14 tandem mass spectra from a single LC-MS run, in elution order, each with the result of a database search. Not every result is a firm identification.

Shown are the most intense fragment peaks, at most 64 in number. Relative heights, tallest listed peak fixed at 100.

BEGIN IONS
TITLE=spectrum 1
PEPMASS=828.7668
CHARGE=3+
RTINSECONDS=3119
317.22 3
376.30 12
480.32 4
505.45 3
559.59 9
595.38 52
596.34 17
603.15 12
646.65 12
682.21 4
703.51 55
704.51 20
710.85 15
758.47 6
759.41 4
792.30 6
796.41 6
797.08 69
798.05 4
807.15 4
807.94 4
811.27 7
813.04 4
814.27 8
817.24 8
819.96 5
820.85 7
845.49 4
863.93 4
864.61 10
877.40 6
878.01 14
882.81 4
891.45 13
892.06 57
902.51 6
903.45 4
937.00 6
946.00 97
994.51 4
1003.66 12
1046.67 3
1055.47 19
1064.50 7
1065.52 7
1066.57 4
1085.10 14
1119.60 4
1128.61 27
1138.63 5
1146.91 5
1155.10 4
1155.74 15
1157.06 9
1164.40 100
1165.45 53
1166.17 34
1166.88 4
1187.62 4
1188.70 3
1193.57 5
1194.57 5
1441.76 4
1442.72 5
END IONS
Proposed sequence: [+229.1629]-SYDYSGYGASSGK[+229.1629]PTEK[+229.1629], 0.99
Fragment ions: 317.22 -> b1 | 376.30 -> y1 | 480.32 -> b2 | 505.45 -> y2 | 559.59 -> y6^2 | 595.38 -> b3 | 596.34 -> b3 M+1 | 603.15 -> y7^2 | 646.65 -> y8^2 | 682.21 -> y9^2 | 703.51 -> y4 | 704.51 -> y4 M+1 | 710.85 -> y10^2 | 758.47 -> b4 | 792.30 -> y11^2 | 820.85 -> y12^2 | 845.49 -> b5 | 891.45 -> b13^2 | 902.51 -> b6 | 903.45 -> b6 M+1 | 946.00 -> y14^2 | 1055.47 -> b16^2 | 1065.52 -> b7 | 1066.57 -> b7 M+1 | 1193.57 -> b9 | 1194.57 -> b9 M+1

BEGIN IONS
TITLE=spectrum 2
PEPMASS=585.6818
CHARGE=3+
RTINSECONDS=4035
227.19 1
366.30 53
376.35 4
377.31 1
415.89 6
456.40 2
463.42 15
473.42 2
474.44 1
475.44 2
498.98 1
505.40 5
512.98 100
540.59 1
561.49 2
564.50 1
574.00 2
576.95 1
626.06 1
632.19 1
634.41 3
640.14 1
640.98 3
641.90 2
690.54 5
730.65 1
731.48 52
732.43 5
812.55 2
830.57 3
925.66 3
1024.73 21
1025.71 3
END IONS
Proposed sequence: K[+229.1629]LDPEIVPEEK[+229.1629], 0.90 or [+229.1629]-KLDPEIVPEEK[+229.1629], 0.05
The doubt is over which residue is modified.
Fragment ions under the best match: 366.30 -> y4^2 | 376.35 -> y1 | 377.31 -> y1 M+1 | 415.89 -> y5^2 | 463.42 -> b6^2 or y6-H2O^2 | 505.40 -> y2 | 512.98 -> b7^2 | 561.49 -> b8^2 | 634.41 -> y3 | 731.48 -> y4 | 732.43 -> y4 M+1 | 830.57 -> y5 | 925.66 -> b6 | 1024.73 -> b7 | 1025.71 -> b7 M+1

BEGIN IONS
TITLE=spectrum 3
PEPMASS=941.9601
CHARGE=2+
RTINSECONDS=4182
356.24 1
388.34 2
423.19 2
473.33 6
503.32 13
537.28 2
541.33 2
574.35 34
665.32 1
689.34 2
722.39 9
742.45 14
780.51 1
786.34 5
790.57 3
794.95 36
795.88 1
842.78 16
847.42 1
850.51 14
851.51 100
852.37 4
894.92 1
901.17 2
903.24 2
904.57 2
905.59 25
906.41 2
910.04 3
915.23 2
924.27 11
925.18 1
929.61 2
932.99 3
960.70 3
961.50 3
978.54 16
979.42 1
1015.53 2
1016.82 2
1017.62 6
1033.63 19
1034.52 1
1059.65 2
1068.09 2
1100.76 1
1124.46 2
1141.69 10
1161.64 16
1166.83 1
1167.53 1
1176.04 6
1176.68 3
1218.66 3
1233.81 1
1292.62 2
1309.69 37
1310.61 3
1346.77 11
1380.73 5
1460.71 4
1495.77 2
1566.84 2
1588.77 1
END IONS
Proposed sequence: [+229.1629]-SADAPAYQQGQNQLY, 0.99
Fragment ions: 388.34 -> b2 | 503.32 -> b3 | 537.28 -> y4 | 574.35 -> b4 | 722.39 -> y6 | 742.45 -> b6 | 850.51 -> y7 | 905.59 -> b7 | 906.41 -> b7 M+1 | 932.99 -> p-H2O^2 | 961.50 -> y8-NH3 | 978.54 -> y8 | 979.42 -> y8 M+1 | 1015.53 -> b8-H2O | 1033.63 -> b8 | 1034.52 -> b8 M+1 | 1141.69 -> y9 | 1161.64 -> b9 | 1218.66 -> b10 | 1292.62 -> y11-NH3 | 1309.69 -> y11 | 1310.61 -> y11 M+1 | 1346.77 -> b11 | 1380.73 -> y12 | 1460.71 -> b12 | 1495.77 -> y13

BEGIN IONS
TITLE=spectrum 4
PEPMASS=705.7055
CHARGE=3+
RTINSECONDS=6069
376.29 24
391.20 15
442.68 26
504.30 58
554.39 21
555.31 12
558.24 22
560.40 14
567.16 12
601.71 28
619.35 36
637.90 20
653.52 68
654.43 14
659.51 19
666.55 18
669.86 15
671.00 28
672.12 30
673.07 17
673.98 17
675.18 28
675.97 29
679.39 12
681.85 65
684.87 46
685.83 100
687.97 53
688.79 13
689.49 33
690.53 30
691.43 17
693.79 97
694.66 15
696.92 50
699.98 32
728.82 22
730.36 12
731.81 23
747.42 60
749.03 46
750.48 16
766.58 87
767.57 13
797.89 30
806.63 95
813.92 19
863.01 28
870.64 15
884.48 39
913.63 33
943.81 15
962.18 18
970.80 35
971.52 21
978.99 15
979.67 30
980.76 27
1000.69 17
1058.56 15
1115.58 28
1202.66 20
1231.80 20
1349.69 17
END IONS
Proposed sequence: [+229.1629]-PNIVLFSGSSHQDLSQ[+0.9840]R, 0.95
Fragment ions: 391.20 -> y3 | 504.30 -> y4 | 554.39 -> b3 | 558.24 -> y10^2 | 601.71 -> y11^2 | 619.35 -> y5 | 653.52 -> b4 | 654.43 -> b4 M+1 | 666.55 -> y12-H2O^2 | 684.87 -> b11^2 | 699.98 -> p-H2O^3 | 730.36 -> y6-NH3 | 731.81 -> y13^2 | 747.42 -> y6 | 749.03 -> b12^2 | 766.58 -> b5 | 767.57 -> b5 M+1 | 806.63 -> b13^2 | 863.01 -> b14^2 | 884.48 -> y7 | 913.63 -> b6 | 962.18 -> b16-H2O^2 | 970.80 -> b16^2 | 971.52 -> y8 | 1000.69 -> b7 | 1058.56 -> y9 | 1115.58 -> y10 | 1202.66 -> y11 | 1231.80 -> b10 | 1349.69 -> y12

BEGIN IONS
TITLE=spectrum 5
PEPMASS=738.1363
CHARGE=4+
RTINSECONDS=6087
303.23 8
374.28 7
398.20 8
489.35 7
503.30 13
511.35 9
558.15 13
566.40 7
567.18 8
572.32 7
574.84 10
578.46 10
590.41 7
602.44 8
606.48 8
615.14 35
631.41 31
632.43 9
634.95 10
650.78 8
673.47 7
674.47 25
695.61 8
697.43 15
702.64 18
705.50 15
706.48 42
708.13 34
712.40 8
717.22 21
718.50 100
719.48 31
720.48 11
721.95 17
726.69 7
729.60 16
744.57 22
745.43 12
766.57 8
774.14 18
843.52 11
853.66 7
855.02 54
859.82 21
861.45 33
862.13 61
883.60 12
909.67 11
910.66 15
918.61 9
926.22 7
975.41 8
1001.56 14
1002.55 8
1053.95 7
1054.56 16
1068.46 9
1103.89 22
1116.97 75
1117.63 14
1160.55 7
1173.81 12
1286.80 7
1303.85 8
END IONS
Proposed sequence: [+229.1629]-TGTTQPN[+0.9840]GQIPQATHSVSAVLQEAQR, 0.80
Fragment ions: 303.23 -> y2 | 374.28 -> y3 | 489.35 -> b3 | 503.30 -> y4 | 572.32 -> b4-H2O | 574.84 -> y16^3 | 590.41 -> b4 | 615.14 -> b10^2 | 631.41 -> y5 | 632.43 -> y5 M+1 | 674.47 -> y19^3 | 718.50 -> b5 | 719.48 -> b5 M+1 | 744.57 -> y6 | 745.43 -> y6 M+1 | 843.52 -> y7 | 855.02 -> y24^3 | 861.45 -> y16^2 | 975.41 -> b17^2 | 1001.56 -> y9 | 1002.55 -> y9 M+1 | 1068.46 -> y20^2 | 1103.89 -> b20^2 | 1116.97 -> y21^2 | 1160.55 -> b21^2

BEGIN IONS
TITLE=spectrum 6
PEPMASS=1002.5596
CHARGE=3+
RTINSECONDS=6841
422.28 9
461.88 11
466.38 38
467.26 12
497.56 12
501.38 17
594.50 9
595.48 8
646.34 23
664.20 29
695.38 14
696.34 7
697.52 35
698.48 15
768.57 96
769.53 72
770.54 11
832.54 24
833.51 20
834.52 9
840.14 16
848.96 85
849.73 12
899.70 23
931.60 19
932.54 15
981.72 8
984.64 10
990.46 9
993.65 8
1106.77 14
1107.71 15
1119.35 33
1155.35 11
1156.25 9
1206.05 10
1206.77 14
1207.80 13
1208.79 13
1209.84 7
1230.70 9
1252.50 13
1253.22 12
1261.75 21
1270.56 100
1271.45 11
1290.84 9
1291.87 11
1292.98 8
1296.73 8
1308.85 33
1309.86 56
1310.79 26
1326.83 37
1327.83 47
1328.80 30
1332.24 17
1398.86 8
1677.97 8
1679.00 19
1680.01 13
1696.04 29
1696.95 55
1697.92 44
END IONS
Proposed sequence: [+229.1629]-LASPVAPGALTTPGGSAPAQ[+0.9840]VVHTQPPPR via the M+1 peak, 0.50 or [+229.1629]-LASPVAPGALTTPGGSAPAQVVHTQ[+0.9840]PPPR via the M+1 peak, 0.40
Fragment ions under the best match: 461.88 -> b8^2 | 466.38 -> y4 | 467.26 -> y4 M+1 | 497.56 -> b9^2 | 501.38 -> b3 | 594.50 -> y5 | 695.38 -> y6 | 696.34 -> y6 M+1 | 697.52 -> b5 | 698.48 -> b5 M+1 | 768.57 -> b6 | 832.54 -> y7 | 848.96 -> y17^2 | 899.70 -> y18^2 | 931.60 -> y8 | 993.65 -> b9 | 1106.77 -> b10 | 1119.35 -> y23^2 | 1230.70 -> y11 | 1270.56 -> b25^2 | 1290.84 -> b12-H2O | 1308.85 -> b12 | 1309.86 -> b26-H2O^2 or y12-H2O | 1327.83 -> y12 | 1328.80 -> y12 M+1 | 1398.86 -> y13 | 1677.97 -> b17 | 1696.95 -> y17 | 1697.92 -> y17 M+1

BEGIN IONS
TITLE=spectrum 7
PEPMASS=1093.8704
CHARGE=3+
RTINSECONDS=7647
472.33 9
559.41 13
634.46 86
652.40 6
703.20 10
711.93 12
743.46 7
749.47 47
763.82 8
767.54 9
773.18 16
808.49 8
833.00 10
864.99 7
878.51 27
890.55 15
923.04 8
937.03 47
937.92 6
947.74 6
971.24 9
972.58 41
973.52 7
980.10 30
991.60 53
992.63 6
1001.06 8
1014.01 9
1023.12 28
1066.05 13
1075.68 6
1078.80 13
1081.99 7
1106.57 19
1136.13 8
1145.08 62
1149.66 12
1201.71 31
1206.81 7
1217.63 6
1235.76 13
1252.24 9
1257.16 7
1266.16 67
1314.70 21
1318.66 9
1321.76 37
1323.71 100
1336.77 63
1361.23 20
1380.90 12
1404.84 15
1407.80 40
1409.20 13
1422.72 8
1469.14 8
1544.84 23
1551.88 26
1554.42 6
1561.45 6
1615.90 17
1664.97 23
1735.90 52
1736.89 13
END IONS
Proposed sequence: [+229.1629]-LESPSFTGTGDTEIAHATEDLEN[+0.9840]NGSK[+229.1629], 0.90 or [+229.1629]-LESPSFTGTGDTEIAHATEDLENN[+0.9840]GSK[+229.1629], 0.05
The doubt is over which residue is modified.
Fragment ions under the best match: 472.33 -> b2 | 559.41 -> b3 | 634.46 -> y4 | 711.93 -> b12^2 | 743.46 -> b5 | 749.47 -> y5 | 767.54 -> b13-H2O^2 | 773.18 -> y12^2 | 808.49 -> y13^2 | 833.00 -> b14^2 | 864.99 -> y14^2 | 878.51 -> y6 | 890.55 -> b6 | 937.03 -> b16^2 | 971.24 -> y16-H2O^2 | 972.58 -> b17^2 | 980.10 -> y16^2 | 991.60 -> y7 or b7 | 1014.01 -> b18-H2O^2 | 1023.12 -> b18^2 | 1066.05 -> y18^2 | 1078.80 -> b19-H2O^2 | 1106.57 -> y8 | 1136.13 -> b20-H2O^2 or y20-H2O^2 | 1145.08 -> y20^2 or b20^2 | 1149.66 -> b9 | 1201.71 -> b21^2 | 1206.81 -> b10 | 1217.63 -> y9-H2O | 1235.76 -> y9 | 1257.16 -> b22-H2O^2 | 1266.16 -> b22^2 | 1314.70 -> b23-H2O^2 | 1318.66 -> y10-H2O | 1321.76 -> b11 | 1323.71 -> b23^2 | 1336.77 -> y10 | 1361.23 -> y24^2 | 1380.90 -> b24^2 | 1404.84 -> y25^2 or b12-H2O | 1407.80 -> y11 | 1409.20 -> b25^2 | 1422.72 -> b12 | 1469.14 -> y26^2 | 1544.84 -> y12 | 1551.88 -> b13 | 1615.90 -> y13 | 1664.97 -> b14 | 1735.90 -> b15 | 1736.89 -> b15 M+1

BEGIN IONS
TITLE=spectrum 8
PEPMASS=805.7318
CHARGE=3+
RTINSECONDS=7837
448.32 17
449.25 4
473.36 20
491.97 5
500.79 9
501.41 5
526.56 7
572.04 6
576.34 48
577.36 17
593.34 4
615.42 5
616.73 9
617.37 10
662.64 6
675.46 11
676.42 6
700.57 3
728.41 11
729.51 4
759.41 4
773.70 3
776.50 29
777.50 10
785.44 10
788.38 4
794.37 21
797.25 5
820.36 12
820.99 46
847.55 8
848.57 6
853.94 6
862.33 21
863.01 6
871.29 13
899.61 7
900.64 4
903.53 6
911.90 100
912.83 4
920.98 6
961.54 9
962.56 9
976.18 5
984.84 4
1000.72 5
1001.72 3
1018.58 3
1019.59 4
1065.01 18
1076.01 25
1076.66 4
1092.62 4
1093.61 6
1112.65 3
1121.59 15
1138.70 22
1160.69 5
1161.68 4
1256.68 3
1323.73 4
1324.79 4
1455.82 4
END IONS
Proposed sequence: [+229.1629]-GLTNLGNTC[+57.0215]YMNATVQC[+57.0215]IR, 0.99
Fragment ions: 448.32 -> y3 | 449.25 -> y3 M+1 | 473.36 -> a3 | 501.41 -> b3 | 576.34 -> y4 | 577.36 -> y4 M+1 | 615.42 -> b4 | 662.64 -> b10^2 | 675.46 -> y5 | 676.42 -> y5 M+1 | 700.57 -> a5 | 776.50 -> y6 | 777.50 -> y6 M+1 | 820.36 -> b13^2 | 847.55 -> y7 | 848.57 -> y7 M+1 | 871.29 -> b14^2 | 899.61 -> b7 | 900.64 -> b7 M+1 | 911.90 -> b15-H2O^2 | 961.54 -> y8 | 1000.72 -> b8 | 1001.72 -> b8 M+1 | 1092.62 -> y9 | 1160.69 -> b9 | 1161.68 -> b9 M+1 | 1323.73 -> b10

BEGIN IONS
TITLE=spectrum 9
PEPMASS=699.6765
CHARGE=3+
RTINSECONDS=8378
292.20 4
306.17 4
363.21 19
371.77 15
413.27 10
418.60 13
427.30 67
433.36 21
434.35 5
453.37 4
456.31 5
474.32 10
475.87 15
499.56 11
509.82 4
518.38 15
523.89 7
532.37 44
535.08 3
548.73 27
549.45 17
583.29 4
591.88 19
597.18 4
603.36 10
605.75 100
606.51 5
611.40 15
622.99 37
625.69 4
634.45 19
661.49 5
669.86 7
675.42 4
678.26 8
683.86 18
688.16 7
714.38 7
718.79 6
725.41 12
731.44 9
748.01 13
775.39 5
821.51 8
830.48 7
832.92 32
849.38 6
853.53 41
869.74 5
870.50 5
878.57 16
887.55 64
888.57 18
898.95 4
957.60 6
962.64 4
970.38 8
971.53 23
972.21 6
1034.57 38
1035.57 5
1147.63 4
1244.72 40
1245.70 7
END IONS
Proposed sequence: [+229.1629]-EDHNQPLFGVQFNWH, 0.99
Fragment ions: 363.21 -> b4^2 | 427.30 -> b5^2 | 474.32 -> b2 | 475.87 -> b6^2 | 532.37 -> b7^2 | 583.29 -> a3 | 603.36 -> y4 | 605.75 -> b8^2 | 611.40 -> b3 | 622.99 -> y10^2 | 634.45 -> b9^2 | 683.86 -> b10^2 | 714.38 -> y5-NH3 | 725.41 -> b4 | 731.44 -> y5 | 748.01 -> b11^2 | 821.51 -> b12^2 | 830.48 -> y6 | 853.53 -> b5 | 878.57 -> b13^2 | 887.55 -> y7 | 888.57 -> y7 M+1 | 962.64 -> b14-H2O^2 | 971.53 -> b14^2 | 1034.57 -> y8 | 1035.57 -> y8 M+1 | 1147.63 -> y9 | 1244.72 -> y10 | 1245.70 -> y10 M+1

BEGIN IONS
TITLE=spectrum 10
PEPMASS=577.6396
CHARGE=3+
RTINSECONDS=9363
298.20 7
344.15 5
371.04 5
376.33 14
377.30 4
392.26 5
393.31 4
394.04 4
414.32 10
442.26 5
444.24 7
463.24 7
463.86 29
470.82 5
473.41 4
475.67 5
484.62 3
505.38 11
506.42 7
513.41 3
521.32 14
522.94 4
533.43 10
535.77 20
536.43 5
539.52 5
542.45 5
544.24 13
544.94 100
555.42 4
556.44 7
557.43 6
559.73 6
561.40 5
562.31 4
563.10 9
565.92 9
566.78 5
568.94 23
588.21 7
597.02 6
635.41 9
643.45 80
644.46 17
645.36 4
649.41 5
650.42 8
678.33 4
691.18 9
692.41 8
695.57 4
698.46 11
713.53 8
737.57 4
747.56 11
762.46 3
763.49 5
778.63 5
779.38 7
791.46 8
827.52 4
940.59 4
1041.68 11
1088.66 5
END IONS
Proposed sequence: [+229.1629]-GEAGVPAEFSIWT[-18.0106]R, 0.35
Fragment ions: 444.24 -> y3 | 544.24 -> b4 or b9^2 | 544.94 -> y9^2 | 635.41 -> b11-H2O^2 | 643.45 -> b5 | 791.46 -> y6 | 940.59 -> b8 | 1088.66 -> y9

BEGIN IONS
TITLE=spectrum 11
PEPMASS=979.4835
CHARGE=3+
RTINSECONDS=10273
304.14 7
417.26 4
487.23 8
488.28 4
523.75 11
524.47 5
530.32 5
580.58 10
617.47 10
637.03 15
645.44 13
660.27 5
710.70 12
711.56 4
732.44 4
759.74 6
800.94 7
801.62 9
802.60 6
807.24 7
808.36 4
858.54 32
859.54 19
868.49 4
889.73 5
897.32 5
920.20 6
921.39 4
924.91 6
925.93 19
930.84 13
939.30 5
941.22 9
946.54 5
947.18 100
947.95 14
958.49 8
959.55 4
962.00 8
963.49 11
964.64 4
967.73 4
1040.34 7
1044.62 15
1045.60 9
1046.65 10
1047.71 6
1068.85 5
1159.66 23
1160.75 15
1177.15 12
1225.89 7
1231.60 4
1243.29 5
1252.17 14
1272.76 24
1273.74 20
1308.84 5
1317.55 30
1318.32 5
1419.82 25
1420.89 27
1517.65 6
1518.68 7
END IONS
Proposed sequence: [+229.1629]-TGGTVSDQALLFGDDDAGEGPSSLIRE, 0.99
Fragment ions: 304.14 -> y2 | 417.26 -> y3 | 530.32 -> y4 | 580.58 -> b10^2 | 617.47 -> y5 | 637.03 -> b11^2 | 645.44 -> b5 | 732.44 -> b6 | 801.62 -> y7 | 802.60 -> y7 M+1 | 858.54 -> y8 | 859.54 -> y8 M+1 | 889.73 -> y17^2 | 947.18 -> b17^2 | 958.49 -> b8-NH3 | 959.55 -> b8-NH3 M+1 | 1044.62 -> y10 | 1046.65 -> b9 | 1047.71 -> b9 M+1 | 1159.66 -> b10 | 1272.76 -> b11 | 1273.74 -> b11 M+1 | 1317.55 -> b25^2 | 1419.82 -> b12 | 1420.89 -> b12 M+1 | 1517.65 -> y15

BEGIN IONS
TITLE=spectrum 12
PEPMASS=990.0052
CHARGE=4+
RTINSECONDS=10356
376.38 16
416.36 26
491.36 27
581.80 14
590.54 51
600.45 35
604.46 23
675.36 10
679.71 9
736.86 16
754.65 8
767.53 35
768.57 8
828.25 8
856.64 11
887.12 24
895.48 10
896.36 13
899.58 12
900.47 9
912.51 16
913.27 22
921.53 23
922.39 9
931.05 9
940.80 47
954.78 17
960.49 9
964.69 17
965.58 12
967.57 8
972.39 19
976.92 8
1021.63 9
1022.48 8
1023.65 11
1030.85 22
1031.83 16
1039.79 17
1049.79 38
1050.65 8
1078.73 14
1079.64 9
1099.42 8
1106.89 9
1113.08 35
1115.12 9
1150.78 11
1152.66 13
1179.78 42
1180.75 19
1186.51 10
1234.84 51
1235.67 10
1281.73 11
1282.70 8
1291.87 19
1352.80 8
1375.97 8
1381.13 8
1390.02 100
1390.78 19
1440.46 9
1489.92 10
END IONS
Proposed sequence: [+229.1629]-SVPSPGPLNTPVNPSSVMSPAGSSQAEEQQYLDK[+229.1629], 0.99
Fragment ions: 376.38 -> y1 | 416.36 -> b2 | 491.36 -> y2 | 590.54 -> b10^2 | 600.45 -> b4 | 604.46 -> y3 | 754.65 -> b6 | 767.53 -> y4 | 768.57 -> y4 M+1 | 856.64 -> y13^2 | 895.48 -> y5 | 940.80 -> y15^2 | 964.69 -> b8 | 965.58 -> b8 M+1 | 1023.65 -> y6 | 1030.85 -> b19-H2O^2 | 1039.79 -> b19^2 | 1049.79 -> y17^2 | 1078.73 -> b9 | 1079.64 -> b9 M+1 | 1099.42 -> y18^2 | 1152.66 -> y7 | 1179.78 -> b10 | 1180.75 -> b10 M+1 | 1234.84 -> y21^2 | 1281.73 -> y8 | 1282.70 -> y8 M+1 | 1291.87 -> y22^2 | 1352.80 -> y9 | 1375.97 -> b12 | 1390.02 -> y24^2 | 1440.46 -> y25^2 | 1489.92 -> b13

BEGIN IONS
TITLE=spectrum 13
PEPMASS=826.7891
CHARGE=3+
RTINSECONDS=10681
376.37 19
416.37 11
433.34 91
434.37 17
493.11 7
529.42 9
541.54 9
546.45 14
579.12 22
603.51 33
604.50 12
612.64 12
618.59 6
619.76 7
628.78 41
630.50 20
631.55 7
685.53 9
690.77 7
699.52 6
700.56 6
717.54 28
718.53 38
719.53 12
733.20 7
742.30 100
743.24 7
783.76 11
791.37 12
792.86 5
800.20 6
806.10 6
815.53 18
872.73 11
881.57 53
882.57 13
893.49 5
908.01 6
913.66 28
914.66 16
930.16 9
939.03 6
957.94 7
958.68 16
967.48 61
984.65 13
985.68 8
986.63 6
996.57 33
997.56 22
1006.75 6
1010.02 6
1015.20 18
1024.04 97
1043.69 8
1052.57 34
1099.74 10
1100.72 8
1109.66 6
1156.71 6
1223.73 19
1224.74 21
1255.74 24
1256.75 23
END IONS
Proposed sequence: [+229.1629]-SVLTSPVAN[+0.9840]GVNLDYDGLGK[+229.1629], 0.90
Fragment ions: 376.37 -> y1 | 416.37 -> b2 | 433.34 -> y2 | 434.37 -> y2 M+1 | 529.42 -> b3 | 546.45 -> y3 | 579.12 -> b10^2 | 603.51 -> y4 | 604.50 -> y4 M+1 | 612.64 -> y9^2 | 628.78 -> b11^2 | 630.50 -> b4 | 631.55 -> b4 M+1 | 685.53 -> b12^2 | 699.52 -> b5-H2O | 700.56 -> y5-H2O | 717.54 -> b5 | 718.53 -> y5 | 719.53 -> y5 M+1 | 733.20 -> b13-H2O^2 | 742.30 -> b13^2 | 783.76 -> y13^2 | 881.57 -> y6 | 882.57 -> y6 M+1 | 913.66 -> b7 | 914.66 -> b7 M+1 | 967.48 -> b17^2 | 984.65 -> b8 | 985.68 -> b8 M+1 | 996.57 -> y7 | 997.56 -> y7 M+1 | 1099.74 -> b9 | 1100.72 -> b9 M+1 | 1109.66 -> y8 | 1156.71 -> b10 | 1223.73 -> y9 | 1255.74 -> b11 | 1256.75 -> b11 M+1

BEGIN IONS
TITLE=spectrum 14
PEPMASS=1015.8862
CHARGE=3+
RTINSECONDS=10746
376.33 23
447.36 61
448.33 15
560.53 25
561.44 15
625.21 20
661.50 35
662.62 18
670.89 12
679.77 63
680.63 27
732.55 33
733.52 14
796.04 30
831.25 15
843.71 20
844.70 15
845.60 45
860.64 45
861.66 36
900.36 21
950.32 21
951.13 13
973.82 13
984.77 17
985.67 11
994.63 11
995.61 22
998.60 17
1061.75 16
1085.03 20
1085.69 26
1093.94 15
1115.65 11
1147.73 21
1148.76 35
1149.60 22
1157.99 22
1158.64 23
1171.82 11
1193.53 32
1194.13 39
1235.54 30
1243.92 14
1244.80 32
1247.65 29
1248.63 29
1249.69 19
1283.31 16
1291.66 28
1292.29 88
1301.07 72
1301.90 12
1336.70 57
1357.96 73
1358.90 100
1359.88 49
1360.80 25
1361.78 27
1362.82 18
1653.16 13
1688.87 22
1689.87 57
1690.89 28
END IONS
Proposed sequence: NHLPQDSQDLVLGGDVPISSIQATIAK[+229.1629], 0.99
Fragment ions: 376.33 -> y1 | 447.36 -> y2 | 448.33 -> y2 M+1 | 560.53 -> y3 | 661.50 -> y4 | 662.62 -> y4 M+1 | 679.77 -> y11^2 | 732.55 -> y5 | 733.52 -> y5 M+1 | 843.71 -> y15^2 | 860.64 -> y6 | 900.36 -> y16^2 | 973.82 -> y7 | 984.77 -> b19-H2O^2 | 1093.94 -> b21^2 | 1147.73 -> y9 | 1148.76 -> b22-H2O^2 or b10 | 1157.99 -> b22^2 | 1193.53 -> b23^2 | 1243.92 -> b24^2 | 1247.65 -> b11 | 1357.96 -> y11 | 1688.87 -> b16

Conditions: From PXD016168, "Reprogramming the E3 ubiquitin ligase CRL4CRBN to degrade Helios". Source organism: Homo sapiens. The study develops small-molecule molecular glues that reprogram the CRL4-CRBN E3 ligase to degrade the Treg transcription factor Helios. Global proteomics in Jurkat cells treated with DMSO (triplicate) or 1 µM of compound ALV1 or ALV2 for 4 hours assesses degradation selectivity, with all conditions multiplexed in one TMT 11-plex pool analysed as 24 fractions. Sample conditions: run type: fraction series; strain: Jurkat; material: cells; health: T-cell acute lymphoblastic leukemia cell line; time: 4 hours; tmt channels: vehicle (DMSO) x3, ALV1 1 µM, ALV2 1 µM; fraction: 12. Digestion: trypsin. Fragment spectra were generated by CID and measured on Orbitrap Fusion Lumos. Fragments were measured at unit resolution, so match them within 0.5 m/z.